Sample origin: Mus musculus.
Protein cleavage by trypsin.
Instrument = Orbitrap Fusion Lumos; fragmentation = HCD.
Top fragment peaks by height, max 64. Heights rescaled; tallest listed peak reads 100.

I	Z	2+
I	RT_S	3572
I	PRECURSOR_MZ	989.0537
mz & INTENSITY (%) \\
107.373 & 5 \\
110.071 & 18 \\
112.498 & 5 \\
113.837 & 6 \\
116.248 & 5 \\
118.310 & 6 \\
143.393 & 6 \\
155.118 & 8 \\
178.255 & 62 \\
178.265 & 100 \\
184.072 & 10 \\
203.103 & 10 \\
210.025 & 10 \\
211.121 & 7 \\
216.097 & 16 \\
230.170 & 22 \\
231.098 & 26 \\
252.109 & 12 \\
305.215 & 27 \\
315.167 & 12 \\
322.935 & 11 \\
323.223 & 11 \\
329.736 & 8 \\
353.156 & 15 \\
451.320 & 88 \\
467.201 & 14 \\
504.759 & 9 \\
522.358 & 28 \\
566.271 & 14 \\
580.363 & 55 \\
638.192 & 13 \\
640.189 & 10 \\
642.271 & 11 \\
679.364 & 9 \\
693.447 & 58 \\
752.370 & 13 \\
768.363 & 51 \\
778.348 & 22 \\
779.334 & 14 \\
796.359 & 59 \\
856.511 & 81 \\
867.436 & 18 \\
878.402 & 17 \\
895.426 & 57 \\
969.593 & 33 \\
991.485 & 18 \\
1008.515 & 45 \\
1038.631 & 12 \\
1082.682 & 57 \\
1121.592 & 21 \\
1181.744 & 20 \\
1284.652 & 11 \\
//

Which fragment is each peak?
* 451.320 = y1
* 580.363 = y2
* 693.447 = y3
* 856.511 = y4
* 969.593 = y5
* 1082.682 = y6
* 1181.744 = y7
* 231.098 = b2
* 796.359 = b7
* 895.426 = b8
* 1008.515 = b9
* 504.759 = b9++
* 1121.592 = b10
* 1284.652 = b11
* 642.271 = b6-NH3
* 778.348 = b7-H2O
* 779.334 = b7-NH3
* 878.402 = b8-NH3
* 991.485 = b9-NH3
* 203.103 = a2
* 768.363 = a7
* 867.436 = a8
* 216.097 = int NT
* 252.109 = int NH
* 315.167 = int VNT
* 353.156 = int TNH
* 467.201 = int NTNH
* 110.071 = imm H
* 305.215 = cleaved tag

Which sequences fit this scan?
  TEVNTNHVLIYIEK(tmtpro): 99%

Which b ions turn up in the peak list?
b2, b7, b8, b9, b10 and b11.

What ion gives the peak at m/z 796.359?
Ion b7 is the peak at m/z 796.359: the first 7 residues (TEVNTNH), charge 1+.

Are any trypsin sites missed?
None were missed.

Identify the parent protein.
Pregnancy zone protein (Pzp, Q61838), residues 1427 to 1440.